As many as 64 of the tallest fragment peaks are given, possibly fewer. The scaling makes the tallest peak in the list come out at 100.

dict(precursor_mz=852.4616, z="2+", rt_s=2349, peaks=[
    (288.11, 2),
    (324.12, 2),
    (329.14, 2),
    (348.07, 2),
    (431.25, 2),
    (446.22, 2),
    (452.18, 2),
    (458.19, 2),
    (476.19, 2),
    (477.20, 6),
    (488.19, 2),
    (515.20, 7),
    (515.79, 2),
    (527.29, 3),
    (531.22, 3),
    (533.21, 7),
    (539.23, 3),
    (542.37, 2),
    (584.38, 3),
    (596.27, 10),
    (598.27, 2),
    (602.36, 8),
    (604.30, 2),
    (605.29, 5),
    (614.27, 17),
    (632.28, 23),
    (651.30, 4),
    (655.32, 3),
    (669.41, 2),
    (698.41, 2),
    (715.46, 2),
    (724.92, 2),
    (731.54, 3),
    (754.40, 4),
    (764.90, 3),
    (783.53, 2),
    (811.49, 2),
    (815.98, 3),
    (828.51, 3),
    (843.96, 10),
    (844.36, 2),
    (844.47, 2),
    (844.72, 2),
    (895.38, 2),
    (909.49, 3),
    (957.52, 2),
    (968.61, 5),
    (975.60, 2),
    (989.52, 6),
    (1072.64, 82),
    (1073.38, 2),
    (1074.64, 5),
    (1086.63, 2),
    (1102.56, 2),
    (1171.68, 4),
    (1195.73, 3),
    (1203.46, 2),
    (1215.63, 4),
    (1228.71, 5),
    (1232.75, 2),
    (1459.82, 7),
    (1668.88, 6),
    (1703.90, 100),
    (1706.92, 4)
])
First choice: TGSTEGVPFLLLNLDK [0.90]
Mods: none
Formula: C77H126N18O25
Calculated mass: 1702.9142 Da
Precursor error: -3.2 ppm
Share of listed intensity explained: 69%
Bonds covered: 7 of 15
Species: Periconia digitata
Measured neutral mass: 1702.909 Da
Residues the ladder does not order: T1-E5, N13-K16
Assignments: 288.11 = int TEG, 329.14 = b4-H2O, 458.19 = b5-H2O, 476.19 = b5, 515.20 = b6-H2O, 533.21 = b6, 602.36 = y5, 614.27 = b7-H2O, 632.28 = b7, 698.41 = y6-NH3, 764.90 = y14-NH3++, 811.49 = y7-NH3, 828.51 = y7, 843.96 = p-NH3++, 975.60 = y8, 1072.64 = y9, 1102.56 = b11, 1171.68 = y10, 1215.63 = b12, 1228.71 = y11, 1703.90 = p

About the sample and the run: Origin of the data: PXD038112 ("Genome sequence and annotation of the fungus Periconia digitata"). Taxonomy: Periconia digitata. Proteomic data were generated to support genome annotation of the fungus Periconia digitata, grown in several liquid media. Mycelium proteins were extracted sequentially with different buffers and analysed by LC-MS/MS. Recorded for this sample: strain: Y3 (CNCM I-4278); material: mycelium. Proteins were cut into peptides with trypsin. The peptides were measured on timsTOF Pro.